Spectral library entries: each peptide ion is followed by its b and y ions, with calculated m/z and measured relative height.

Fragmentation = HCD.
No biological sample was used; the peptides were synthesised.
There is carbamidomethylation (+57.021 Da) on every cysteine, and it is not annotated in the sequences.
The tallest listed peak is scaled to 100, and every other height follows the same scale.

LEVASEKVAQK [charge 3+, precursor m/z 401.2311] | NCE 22
147.113 [3] [y1]; 223.142 [1] [y4^2]; 243.134 [28] [b2];
275.171 [1] [y2]; 287.190 [1] [y5^2]; 342.202 [1] [b3];
346.208 [2] [y3]; 351.711 [1] [y6^2]; 379.208 [1] [b7^2];
395.227 [13] [y7^2]; 413.239 [1] [b4]; 428.742 [1] [b8^2];
430.745 [22] [y8^2]; 445.277 [3] [y4]; 464.261 [1] [b9^2];
480.280 [100] [y9^2]; 500.271 [1] [b5]; 528.290 [1] [b10^2];
544.801 [46] [y10^2]; 573.372 [1] [y5]; 629.314 [1] [b6];
702.414 [1] [y6]; 757.409 [1] [b7]; 789.446 [3] [y7];
856.477 [1] [b8]; 860.484 [2] [y8]; 927.515 [1] [b9]

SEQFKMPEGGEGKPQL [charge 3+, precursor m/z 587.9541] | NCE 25
132.102 [10] [y1]; 217.082 [100] [b2]; 310.656 [1] [b5^2];
336.190 [3] [y6^2]; 345.140 [30] [b3]; 357.213 [40] [y3];
364.701 [5] [y7^2]; 376.176 [3] [b6^2]; 393.211 [9] [y8^2];
424.702 [6] [b7^2]; 485.308 [4] [y4]; 489.223 [7] [b8^2];
492.209 [13] [b4]; 506.259 [59] [y10^2]; 517.734 [3] [b9^2];
542.330 [56] [y5]; 546.245 [3] [b10^2]; 571.779 [15] [y11^2];
610.766 [1] [b11^2]; 620.304 [10] [b5]; 635.827 [38] [y12^2];
671.372 [15] [y6]; 709.361 [89] [y13^2]; 728.394 [18] [y7];
751.344 [44] [b6]; 751.851 [1] [b14^2]; 773.390 [91] [y14^2];
785.415 [62] [y8]; 815.880 [6] [b15^2]; 837.911 [1] [y15^2];
848.397 [1] [b7]; 914.458 [12] [y9]; 977.440 [14] [b8];
1011.511 [37] [y10]; 1034.461 [4] [b9]; 1091.483 [2] [b10];
1142.551 [8] [y11]; 1270.646 [2] [y12]

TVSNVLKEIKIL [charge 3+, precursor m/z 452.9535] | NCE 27
132.102 [10] [y1]; 201.123 [22] [b2]; 245.186 [16] [y2];
372.255 [2] [y6^2]; 373.281 [4] [y3]; 428.797 [1] [y7^2];
436.248 [3] [b8^2]; 478.331 [3] [y8^2]; 486.365 [3] [y4];
535.353 [5] [y9^2]; 578.869 [100] [y10^2]; 615.408 [4] [y5];
628.403 [14] [y11^2]; 743.503 [7] [y6]; 856.587 [7] [y7];
955.655 [2] [y8]

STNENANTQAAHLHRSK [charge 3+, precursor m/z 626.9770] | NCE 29
189.087 [28] [b2]; 390.246 [11] [y3]; 432.173 [13] [b4];
527.305 [12] [y4]; 574.818 [24] [y10^2]; 631.839 [39] [y11^2];
640.389 [11] [y5]; 667.358 [49] [y12^2]; 724.379 [79] [y13^2];
788.901 [51] [y14^2]; 845.922 [100] [y15^2]; 848.485 [8] [y7]

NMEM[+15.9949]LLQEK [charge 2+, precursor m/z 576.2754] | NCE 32
147.113 [22] [y1]; 246.091 [49] [b2]; 276.155 [31] [y2];
375.133 [28] [b3]; 389.212 [5] [y6^2]; 404.214 [50] [y3];
453.734 [2] [y7^2]; 517.298 [60] [y4]; 519.254 [6] [y8^2];
522.169 [14] [b4]; 630.382 [51] [y5]; 635.253 [7] [b5];
748.337 [3] [b6]; 777.417 [62] [y6]; 906.460 [100] [y7];
1037.501 [7] [y8]